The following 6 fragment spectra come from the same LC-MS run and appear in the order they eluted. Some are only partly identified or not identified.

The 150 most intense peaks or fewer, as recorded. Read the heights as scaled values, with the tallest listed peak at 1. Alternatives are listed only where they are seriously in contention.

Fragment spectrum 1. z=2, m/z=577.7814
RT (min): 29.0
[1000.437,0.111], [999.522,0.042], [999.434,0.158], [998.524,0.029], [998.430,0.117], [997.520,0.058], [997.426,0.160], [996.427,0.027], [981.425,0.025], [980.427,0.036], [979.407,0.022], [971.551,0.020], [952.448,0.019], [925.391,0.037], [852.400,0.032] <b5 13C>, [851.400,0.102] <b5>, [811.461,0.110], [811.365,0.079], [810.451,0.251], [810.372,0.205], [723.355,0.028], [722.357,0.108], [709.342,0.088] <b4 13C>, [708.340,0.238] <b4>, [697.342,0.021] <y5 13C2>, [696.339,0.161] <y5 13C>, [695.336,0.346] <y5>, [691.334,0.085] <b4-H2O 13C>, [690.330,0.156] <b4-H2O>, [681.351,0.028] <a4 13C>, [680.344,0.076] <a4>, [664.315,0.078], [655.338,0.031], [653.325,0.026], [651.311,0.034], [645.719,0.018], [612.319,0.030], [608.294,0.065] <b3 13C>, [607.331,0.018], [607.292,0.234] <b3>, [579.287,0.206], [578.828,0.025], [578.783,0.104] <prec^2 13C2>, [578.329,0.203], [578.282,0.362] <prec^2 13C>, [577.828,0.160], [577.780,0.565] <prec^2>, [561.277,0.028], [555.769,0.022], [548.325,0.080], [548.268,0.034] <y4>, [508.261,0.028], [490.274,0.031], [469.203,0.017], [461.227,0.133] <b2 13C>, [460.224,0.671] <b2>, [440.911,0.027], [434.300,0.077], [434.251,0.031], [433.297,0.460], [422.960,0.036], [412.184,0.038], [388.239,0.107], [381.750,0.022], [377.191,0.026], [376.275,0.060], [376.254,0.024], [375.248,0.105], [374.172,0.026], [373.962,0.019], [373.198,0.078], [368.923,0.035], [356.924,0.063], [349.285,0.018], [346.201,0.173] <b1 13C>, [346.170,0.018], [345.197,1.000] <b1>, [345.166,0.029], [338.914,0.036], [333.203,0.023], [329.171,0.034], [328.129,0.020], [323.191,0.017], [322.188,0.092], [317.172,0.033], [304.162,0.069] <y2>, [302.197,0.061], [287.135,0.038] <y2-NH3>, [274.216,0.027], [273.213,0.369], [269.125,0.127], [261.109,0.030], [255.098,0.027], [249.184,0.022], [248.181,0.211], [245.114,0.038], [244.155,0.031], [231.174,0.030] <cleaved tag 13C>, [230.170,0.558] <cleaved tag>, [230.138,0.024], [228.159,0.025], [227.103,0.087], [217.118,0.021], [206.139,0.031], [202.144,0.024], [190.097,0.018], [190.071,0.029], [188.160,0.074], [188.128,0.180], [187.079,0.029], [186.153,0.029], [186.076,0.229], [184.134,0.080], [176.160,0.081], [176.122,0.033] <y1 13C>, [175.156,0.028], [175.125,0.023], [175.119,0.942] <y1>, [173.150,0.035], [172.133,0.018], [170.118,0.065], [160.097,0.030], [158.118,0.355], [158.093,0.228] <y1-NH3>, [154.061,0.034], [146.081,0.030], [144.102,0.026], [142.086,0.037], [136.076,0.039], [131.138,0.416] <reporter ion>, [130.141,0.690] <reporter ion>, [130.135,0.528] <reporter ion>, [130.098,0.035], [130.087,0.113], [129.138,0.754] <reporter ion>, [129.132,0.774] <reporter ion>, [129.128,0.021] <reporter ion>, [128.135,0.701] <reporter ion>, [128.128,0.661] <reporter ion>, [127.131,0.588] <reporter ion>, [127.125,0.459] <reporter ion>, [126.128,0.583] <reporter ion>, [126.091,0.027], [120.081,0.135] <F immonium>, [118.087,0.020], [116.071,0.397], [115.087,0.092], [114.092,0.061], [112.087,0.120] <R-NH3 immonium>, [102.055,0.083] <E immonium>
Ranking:
  (+229.16)-DDFTE(+14.02)ER | good
Elemental formula: C46[13C]4H76N11[15N]O19 | Error: +2.4 ppm | Measured neutral mass: 1153.548 Da

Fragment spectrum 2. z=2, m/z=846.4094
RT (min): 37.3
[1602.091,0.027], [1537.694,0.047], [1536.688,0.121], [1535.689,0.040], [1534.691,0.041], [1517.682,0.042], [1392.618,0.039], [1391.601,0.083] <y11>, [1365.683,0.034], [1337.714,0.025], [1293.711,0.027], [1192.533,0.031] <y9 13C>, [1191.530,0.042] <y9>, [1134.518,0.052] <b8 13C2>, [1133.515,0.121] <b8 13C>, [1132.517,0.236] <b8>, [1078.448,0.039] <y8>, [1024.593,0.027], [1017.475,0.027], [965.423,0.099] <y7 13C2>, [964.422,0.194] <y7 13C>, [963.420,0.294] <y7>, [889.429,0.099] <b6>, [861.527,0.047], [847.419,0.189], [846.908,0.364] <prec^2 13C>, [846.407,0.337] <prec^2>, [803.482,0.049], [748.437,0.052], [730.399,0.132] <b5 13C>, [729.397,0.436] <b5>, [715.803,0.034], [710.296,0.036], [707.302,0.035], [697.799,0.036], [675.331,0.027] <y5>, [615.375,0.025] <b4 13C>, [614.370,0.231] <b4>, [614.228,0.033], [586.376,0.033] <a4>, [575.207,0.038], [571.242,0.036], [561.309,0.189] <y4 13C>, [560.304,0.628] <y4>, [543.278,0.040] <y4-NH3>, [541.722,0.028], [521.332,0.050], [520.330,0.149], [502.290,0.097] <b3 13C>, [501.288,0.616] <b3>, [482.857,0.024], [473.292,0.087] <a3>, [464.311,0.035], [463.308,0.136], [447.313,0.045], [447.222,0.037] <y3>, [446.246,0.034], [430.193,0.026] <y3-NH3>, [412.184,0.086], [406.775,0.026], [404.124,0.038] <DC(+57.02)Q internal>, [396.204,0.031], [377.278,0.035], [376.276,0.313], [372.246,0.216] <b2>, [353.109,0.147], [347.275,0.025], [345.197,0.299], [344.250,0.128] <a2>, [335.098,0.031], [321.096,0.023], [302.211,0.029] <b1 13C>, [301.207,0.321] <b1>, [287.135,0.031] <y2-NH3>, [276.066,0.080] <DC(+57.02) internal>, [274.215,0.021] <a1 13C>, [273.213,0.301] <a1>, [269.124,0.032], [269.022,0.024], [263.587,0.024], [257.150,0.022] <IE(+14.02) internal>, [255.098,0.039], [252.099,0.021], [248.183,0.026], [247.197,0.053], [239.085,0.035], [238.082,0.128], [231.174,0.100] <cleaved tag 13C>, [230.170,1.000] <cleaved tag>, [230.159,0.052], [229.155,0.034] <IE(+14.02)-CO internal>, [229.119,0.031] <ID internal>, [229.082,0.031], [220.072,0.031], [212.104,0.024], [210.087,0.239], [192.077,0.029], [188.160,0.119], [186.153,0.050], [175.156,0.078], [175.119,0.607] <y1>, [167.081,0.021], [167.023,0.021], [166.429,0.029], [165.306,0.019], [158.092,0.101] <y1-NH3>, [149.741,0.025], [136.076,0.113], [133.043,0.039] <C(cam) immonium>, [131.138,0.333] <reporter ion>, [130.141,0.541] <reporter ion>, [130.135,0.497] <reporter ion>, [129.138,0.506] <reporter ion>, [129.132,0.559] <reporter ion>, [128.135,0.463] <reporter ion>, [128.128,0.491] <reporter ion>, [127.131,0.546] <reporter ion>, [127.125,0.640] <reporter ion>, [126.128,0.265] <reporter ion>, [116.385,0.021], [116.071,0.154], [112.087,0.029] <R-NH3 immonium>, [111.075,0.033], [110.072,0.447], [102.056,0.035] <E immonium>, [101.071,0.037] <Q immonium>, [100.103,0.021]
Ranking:
  (+229.16)-AAEIDC(+57.02)QDIE(+14.02)ER | fair
  (+229.16)-AAEIDC(+57.02)QDIEE(+14.02)R | speculative
Measured neutral mass: 1690.804 Da

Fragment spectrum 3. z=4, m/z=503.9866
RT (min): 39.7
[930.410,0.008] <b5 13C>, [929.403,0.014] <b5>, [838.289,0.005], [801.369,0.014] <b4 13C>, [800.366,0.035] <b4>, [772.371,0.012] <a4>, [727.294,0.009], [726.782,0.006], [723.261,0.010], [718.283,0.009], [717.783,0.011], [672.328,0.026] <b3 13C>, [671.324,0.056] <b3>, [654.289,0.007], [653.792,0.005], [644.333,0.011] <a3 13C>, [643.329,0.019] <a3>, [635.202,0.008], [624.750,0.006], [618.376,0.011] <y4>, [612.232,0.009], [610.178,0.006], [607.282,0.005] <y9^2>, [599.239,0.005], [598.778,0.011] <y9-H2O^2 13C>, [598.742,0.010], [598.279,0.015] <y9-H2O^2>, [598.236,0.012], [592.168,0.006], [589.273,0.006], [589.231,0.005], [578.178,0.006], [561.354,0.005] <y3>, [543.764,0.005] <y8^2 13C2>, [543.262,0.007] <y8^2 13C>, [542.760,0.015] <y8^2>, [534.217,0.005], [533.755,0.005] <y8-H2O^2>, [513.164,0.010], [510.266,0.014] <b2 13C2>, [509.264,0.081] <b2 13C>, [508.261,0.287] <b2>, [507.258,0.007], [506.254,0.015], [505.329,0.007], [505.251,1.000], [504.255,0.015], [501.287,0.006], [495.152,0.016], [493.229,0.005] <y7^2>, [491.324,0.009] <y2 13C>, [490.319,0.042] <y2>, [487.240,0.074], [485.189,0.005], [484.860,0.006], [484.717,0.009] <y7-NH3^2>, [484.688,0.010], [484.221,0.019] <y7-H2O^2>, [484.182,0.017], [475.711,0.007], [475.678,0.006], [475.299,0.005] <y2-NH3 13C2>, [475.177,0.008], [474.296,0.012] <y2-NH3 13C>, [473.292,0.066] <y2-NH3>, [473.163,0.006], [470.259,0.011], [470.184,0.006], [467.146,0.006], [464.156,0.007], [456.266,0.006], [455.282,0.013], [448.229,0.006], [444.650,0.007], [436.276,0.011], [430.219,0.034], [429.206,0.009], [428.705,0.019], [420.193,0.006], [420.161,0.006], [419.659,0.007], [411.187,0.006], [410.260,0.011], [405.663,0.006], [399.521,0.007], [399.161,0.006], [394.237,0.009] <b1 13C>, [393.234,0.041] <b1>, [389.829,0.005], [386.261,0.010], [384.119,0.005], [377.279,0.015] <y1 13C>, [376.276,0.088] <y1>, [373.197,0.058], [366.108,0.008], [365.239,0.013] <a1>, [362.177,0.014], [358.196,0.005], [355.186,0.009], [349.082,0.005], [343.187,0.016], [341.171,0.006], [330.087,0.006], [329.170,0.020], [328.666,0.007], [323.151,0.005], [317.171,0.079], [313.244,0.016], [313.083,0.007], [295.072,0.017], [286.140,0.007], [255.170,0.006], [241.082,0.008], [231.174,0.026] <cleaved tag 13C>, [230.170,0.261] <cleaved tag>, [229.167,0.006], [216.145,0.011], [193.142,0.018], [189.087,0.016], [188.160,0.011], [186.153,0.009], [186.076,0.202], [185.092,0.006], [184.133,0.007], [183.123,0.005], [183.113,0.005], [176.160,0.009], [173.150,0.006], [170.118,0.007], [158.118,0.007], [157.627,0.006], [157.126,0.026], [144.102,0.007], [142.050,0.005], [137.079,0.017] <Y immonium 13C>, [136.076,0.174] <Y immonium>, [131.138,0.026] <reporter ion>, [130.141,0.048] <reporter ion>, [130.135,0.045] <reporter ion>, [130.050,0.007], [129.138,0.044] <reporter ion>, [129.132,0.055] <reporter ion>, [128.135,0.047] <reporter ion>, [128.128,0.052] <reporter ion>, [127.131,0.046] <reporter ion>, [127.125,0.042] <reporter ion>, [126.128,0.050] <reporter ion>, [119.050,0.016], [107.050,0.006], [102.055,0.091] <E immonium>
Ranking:
  (+229.16)-YDYEEVEAEGANK(+229.16) and a potassium ion in place of a proton (+37.956 Da), position not fixed by the fragments | good
Measured neutral mass: 2011.917 Da

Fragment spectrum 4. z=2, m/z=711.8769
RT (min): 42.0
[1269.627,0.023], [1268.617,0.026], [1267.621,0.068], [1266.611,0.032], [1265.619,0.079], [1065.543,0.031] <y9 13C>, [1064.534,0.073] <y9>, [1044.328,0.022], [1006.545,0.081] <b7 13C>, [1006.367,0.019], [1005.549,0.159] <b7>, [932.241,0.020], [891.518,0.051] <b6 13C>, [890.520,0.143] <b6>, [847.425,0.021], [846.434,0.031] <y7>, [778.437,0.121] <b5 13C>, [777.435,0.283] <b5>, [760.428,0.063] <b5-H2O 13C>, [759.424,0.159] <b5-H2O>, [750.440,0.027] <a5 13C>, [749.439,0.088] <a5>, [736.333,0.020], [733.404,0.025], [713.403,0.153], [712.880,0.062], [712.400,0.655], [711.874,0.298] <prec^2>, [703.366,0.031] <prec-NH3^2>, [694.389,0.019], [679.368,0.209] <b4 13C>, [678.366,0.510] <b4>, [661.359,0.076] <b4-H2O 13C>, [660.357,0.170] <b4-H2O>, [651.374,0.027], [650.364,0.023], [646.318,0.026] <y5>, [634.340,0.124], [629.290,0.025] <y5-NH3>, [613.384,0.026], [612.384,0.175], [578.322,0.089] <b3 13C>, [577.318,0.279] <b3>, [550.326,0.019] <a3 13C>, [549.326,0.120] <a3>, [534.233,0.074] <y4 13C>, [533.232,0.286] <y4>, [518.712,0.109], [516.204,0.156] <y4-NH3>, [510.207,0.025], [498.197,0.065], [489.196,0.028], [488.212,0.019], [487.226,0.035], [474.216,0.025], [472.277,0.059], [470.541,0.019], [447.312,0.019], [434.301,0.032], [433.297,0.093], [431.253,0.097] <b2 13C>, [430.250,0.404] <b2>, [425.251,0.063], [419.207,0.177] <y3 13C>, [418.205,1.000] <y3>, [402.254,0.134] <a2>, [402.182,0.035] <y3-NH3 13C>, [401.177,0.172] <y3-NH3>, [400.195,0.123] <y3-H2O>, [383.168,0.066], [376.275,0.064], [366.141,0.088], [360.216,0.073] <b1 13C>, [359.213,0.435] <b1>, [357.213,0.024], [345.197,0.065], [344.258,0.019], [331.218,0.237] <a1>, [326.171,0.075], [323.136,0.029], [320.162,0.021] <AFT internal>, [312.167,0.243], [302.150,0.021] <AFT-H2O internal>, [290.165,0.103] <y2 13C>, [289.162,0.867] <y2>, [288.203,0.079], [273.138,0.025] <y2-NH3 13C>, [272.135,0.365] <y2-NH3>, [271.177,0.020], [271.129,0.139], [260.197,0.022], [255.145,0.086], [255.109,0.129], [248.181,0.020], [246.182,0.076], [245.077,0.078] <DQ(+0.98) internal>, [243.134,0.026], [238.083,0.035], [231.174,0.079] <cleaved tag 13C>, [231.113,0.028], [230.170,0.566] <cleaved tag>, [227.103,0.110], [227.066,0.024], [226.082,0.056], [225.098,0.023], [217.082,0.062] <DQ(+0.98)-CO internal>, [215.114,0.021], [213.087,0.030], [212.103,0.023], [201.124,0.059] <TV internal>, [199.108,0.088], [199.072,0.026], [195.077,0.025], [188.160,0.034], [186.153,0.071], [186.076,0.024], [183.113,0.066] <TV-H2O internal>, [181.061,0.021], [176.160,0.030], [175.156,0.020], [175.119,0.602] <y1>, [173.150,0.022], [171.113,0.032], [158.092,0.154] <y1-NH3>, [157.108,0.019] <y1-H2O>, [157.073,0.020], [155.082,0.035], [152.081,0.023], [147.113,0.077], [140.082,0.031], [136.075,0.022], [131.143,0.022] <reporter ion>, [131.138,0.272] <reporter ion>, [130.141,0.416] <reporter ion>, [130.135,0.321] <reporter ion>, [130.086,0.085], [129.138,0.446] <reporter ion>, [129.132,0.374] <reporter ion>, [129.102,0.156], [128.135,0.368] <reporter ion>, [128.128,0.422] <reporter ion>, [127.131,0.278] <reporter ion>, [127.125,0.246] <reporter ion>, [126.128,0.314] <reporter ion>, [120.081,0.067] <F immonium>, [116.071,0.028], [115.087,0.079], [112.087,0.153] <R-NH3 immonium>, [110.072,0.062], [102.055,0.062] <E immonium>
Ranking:
  (+229.16)-EAFTVIDQ(+0.98)NR | good
  (+229.16)-EAFTVIDQN(+0.98)R | speculative
Elemental formula: C59[13C]4H100N15[15N]O21 | Error: +2.7 ppm | Measured neutral mass: 1421.739 Da

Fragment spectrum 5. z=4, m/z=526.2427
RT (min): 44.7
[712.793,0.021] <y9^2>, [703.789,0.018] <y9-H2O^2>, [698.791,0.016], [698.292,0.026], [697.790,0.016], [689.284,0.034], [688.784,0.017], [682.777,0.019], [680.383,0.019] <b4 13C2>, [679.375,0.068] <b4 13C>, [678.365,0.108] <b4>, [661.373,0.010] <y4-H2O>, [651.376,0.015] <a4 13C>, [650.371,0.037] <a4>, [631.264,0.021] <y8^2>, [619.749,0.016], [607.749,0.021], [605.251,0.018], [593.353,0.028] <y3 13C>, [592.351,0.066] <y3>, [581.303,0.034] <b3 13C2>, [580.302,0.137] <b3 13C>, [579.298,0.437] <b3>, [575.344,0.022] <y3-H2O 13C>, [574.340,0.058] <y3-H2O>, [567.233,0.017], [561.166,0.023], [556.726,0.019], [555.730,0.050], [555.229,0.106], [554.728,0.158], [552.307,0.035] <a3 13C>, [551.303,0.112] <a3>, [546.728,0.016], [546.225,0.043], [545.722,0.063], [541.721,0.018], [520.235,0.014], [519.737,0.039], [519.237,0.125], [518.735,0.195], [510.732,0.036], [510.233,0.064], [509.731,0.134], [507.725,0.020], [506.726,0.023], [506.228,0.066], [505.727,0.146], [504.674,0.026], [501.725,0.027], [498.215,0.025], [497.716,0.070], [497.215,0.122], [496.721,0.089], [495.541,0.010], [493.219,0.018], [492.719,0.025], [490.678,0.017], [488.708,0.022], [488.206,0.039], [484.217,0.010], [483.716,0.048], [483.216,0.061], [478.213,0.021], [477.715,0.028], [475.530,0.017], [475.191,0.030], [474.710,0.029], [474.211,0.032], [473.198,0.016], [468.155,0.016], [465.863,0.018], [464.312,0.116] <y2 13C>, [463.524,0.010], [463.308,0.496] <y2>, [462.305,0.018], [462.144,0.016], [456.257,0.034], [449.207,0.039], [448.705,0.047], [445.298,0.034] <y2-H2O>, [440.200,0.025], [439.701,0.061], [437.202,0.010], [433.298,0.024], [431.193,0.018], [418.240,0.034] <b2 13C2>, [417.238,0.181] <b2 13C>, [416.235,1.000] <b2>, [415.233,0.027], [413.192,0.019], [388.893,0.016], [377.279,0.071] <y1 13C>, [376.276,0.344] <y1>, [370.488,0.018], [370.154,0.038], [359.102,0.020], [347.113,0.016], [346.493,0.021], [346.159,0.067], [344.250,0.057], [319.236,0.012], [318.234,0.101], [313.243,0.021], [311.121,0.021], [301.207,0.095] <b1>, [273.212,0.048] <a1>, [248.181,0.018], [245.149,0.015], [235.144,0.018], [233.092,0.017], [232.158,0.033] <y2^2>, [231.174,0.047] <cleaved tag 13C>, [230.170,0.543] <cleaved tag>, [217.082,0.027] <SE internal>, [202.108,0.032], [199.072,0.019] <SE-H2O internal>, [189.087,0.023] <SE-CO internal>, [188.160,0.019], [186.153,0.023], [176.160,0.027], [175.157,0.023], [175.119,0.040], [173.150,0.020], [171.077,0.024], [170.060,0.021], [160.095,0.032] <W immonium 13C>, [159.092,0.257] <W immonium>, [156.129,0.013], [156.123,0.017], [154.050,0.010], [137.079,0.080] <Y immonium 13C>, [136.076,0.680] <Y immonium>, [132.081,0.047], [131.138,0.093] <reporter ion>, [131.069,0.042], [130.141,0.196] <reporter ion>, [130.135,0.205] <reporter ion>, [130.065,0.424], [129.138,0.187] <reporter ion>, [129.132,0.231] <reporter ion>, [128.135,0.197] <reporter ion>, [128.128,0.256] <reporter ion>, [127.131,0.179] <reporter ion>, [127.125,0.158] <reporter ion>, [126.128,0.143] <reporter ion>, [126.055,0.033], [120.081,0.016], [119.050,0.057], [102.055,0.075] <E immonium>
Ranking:
  (+229.16)-ADYVYNDEWSESK(+229.16) with a calcium ion in place of two protons (+37.947 Da); the site is not settled | good
Measured neutral mass: 2100.942 Da

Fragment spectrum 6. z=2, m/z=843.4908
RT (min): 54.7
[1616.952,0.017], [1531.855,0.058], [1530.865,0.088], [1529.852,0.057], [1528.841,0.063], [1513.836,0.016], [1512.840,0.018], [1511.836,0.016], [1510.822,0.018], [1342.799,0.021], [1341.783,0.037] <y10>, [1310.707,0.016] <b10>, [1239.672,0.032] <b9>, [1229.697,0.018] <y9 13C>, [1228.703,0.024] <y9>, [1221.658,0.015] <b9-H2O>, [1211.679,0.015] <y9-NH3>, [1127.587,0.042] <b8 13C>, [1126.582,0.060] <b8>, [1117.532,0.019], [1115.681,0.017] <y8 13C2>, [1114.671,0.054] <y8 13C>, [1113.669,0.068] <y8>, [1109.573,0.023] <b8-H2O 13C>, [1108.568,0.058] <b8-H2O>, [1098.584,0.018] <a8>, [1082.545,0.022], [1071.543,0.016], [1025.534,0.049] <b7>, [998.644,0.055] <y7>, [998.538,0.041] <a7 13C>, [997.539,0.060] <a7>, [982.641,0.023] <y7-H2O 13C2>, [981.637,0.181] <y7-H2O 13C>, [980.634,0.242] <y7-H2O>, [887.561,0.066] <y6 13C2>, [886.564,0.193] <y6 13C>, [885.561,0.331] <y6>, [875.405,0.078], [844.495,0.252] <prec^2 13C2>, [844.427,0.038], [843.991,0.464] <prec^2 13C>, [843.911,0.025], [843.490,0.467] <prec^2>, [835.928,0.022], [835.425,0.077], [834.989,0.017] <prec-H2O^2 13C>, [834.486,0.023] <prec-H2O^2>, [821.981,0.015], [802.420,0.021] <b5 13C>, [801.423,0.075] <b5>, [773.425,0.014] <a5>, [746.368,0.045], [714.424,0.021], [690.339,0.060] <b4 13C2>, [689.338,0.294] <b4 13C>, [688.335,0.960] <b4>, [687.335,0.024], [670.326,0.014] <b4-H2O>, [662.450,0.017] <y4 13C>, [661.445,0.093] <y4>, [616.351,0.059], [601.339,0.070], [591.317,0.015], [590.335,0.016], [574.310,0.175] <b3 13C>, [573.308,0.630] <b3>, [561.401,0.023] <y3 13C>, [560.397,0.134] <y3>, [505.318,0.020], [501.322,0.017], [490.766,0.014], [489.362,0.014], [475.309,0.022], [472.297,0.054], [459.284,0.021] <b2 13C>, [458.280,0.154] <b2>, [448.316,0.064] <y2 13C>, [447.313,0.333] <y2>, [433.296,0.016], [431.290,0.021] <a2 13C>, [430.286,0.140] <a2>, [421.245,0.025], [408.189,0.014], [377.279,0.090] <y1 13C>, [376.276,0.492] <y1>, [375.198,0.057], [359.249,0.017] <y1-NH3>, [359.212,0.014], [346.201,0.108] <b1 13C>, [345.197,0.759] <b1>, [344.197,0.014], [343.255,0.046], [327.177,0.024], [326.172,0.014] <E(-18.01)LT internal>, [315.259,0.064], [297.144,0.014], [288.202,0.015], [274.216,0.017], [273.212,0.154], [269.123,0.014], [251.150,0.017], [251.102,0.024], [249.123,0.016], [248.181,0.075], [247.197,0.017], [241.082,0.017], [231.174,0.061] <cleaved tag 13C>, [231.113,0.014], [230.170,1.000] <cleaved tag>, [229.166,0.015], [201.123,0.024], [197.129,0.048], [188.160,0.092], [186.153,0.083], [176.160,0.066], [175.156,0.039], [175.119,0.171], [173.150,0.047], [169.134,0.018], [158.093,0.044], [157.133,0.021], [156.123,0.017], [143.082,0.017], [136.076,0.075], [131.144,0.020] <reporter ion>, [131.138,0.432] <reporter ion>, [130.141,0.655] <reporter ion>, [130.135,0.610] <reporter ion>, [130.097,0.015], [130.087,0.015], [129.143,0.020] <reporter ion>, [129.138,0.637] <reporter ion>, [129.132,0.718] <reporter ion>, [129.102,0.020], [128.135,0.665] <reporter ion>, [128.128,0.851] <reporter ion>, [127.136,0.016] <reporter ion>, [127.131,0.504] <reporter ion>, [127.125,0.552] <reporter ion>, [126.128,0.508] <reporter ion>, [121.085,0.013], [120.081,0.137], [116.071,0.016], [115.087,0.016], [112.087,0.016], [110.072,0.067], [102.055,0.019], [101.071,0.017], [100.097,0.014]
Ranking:
  (+229.16)-DIDDLE(-18.01)LTLAK(+229.16) | good
Elemental formula: C70[13C]8H130N14[15N]2O24 | Error: +1.0 ppm | Measured neutral mass: 1684.967 Da

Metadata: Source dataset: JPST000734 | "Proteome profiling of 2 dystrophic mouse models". This one is from Mus musculus. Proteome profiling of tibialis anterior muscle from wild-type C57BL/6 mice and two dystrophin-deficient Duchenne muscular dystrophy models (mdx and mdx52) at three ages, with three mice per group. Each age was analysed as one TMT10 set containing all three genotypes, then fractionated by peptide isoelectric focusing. Muscle cryosections lysed in SDS, filter-aided digestion with trypsin, TMT10plex labelling, IPG-IEF pH 3.7-4.9 peptide fractionation; nanoLC C18 with DMSO/formic acid gradient, Q Exactive data-dependent top-5 HCD. Recorded for this sample: strain: C57BL/6 background; material: tibialis anterior muscle; health: mixed: healthy and Duchenne muscular dystrophy models; multiplexed genotypes: wild type, mdx, mdx52 (3 mice each); fraction: IEF fraction 11. Digestion enzyme: trypsin. Run on Q Exactive, fragmented with HCD.